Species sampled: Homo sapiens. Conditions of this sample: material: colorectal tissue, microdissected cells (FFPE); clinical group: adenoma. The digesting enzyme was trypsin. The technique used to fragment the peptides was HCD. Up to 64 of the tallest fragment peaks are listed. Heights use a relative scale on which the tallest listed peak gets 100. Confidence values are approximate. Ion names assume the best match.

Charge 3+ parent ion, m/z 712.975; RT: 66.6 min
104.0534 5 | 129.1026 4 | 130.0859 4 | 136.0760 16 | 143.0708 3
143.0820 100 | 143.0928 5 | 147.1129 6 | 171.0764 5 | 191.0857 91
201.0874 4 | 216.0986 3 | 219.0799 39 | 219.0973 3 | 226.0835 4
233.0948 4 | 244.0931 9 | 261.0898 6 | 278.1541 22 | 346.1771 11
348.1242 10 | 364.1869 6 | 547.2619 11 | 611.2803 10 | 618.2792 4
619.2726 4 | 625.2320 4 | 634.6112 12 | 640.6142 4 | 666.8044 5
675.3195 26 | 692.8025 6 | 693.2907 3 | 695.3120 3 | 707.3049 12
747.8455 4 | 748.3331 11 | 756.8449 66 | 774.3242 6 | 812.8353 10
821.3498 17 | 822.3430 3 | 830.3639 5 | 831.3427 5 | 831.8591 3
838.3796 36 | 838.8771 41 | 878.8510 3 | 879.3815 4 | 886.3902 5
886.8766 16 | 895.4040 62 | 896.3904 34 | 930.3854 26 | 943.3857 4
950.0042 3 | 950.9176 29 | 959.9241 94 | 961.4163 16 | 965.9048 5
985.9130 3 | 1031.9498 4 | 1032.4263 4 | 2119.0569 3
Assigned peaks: 147.1129 -> y1 +K, 278.1541 -> y2 +M, 611.2803 -> y11++, 675.3195 -> y12++ +Q, 756.8449 -> y13++ +Y, 838.3796 -> y14++ +Y, 895.4040 -> y15++ +N, 959.9241 -> y16++ +E, 219.0799 -> b2 +SM, 348.1242 -> b3 +E, 625.2320 -> b5 +NY, 930.3854 -> b16++, 129.1026 -> y1-H2O, 130.0859 -> y1-NH3, 666.8044 -> y12-NH3++, 747.8455 -> y13-H2O++, 748.3331 -> y13-NH3++, 886.3902 -> y15-H2O++, 886.8766 -> y15-NH3++, 950.9176 -> y16-H2O++, 191.0857 -> a2, 707.3049 -> precursor-NH3+++, 216.0986 -> int(EN-CO), 226.0835 -> int(EN-H2O), 233.0948 -> int(ME-CO), 244.0931 -> int(EN), 261.0898 -> int(ME), 104.0534 -> imm. M, 136.0760 -> imm. Y, 838.8771 -> y14++ 13C
Leading candidate: SMENYYQESGRAGRDDMK
Conf.: fairly high, 90%
Modified residues: none | Elemental formula: C86H133N27O33S2 | Bond coverage: 8 of 17 | Source protein: ATP-dependent DNA helicase Q1 (RECQL, P46063) | Protein positions: 394-411 | Observed mass: 2135.903 Da